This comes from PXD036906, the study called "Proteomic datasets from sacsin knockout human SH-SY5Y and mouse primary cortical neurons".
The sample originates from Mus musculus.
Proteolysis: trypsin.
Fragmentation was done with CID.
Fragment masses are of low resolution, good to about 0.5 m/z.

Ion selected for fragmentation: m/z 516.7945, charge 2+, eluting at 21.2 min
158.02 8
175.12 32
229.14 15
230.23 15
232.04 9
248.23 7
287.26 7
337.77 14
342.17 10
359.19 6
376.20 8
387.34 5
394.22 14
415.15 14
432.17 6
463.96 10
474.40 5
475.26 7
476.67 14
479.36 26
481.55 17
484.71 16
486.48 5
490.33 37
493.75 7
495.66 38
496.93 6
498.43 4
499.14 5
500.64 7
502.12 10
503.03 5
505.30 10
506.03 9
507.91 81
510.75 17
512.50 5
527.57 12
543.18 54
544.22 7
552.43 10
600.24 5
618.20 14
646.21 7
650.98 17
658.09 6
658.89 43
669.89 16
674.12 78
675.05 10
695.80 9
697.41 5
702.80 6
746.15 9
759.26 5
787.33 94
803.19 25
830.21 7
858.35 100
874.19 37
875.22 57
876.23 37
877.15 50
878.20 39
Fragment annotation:
- 175.12: y1 +R
- 359.19: y3 +LA
- 490.33: y4 +M
- 618.20: y5 +Q
- 415.15: b2 +[TMT6plex]-GQ
- 543.18: b3 +Q
- 674.12: b4 +M
- 787.33: b5 +L
- 858.35: b6 +A
- 158.02: y1-NH3
- 229.14: y2-NH3
- 342.17: y3-NH3
- 600.24: y5-H2O
- 507.91: precursor-H2O(2+)
- 544.22: b3 iso1
- 675.05: b4 iso1
Top hit: [TMT6plex]-GQQMLAR
Confidence: very high, 99%
PTMs: a TMT 6/10/11-plex tag on the N-terminus; Calculated monoisotopic mass: 1031.5749 Da; Mass error: -0.4 ppm; Matched intensity: 45%; Bonds covered: 5 of 6; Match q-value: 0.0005; Species: Mus musculus; Precursor neutral mass: 1031.574 Da; Stretches of unproven order: G1-Q2